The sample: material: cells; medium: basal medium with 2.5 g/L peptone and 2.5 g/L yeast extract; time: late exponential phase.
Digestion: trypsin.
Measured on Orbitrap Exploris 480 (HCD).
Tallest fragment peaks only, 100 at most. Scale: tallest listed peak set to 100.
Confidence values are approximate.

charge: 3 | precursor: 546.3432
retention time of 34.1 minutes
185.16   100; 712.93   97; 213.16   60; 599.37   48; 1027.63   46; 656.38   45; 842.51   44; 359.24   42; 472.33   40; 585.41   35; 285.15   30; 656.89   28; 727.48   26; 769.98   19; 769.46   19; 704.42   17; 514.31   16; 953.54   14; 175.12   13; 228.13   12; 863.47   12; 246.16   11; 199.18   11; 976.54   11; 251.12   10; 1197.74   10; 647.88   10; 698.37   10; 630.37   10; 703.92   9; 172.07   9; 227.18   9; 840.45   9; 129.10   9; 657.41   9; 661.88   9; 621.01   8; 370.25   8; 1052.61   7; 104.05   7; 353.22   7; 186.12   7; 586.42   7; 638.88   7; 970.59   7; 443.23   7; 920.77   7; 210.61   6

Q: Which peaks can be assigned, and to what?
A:
172.07: internal NG
175.12: y1
185.16: a2
186.12: internal GK
199.18: internal IL-28
213.16: b2
227.18: internal IL
228.13: internal LN
246.16: y2
285.15: internal LNG
359.24: y3
472.33: y4
514.31: y10^2
585.41: y5
599.37: y12^2
647.88: y13-17^2
656.38: y13^2
703.92: y14-18^2
704.42: y14-17^2
712.93: y14^2
727.48: y7
769.46: y15^2
842.51: y8
970.59: y9
1027.63: y10
1052.61: b11
1197.74: y12

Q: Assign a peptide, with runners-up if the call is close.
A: VILNGLGKDAALIIAR - very high

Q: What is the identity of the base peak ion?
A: The ion a2 accounts for m/z 185.16: the first 2 residues (VI), charge 1+, minus CO.

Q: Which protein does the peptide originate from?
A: GGGtGRT protein (CPZ25_016665, A0A4V1GMD3), residues 151 to 166.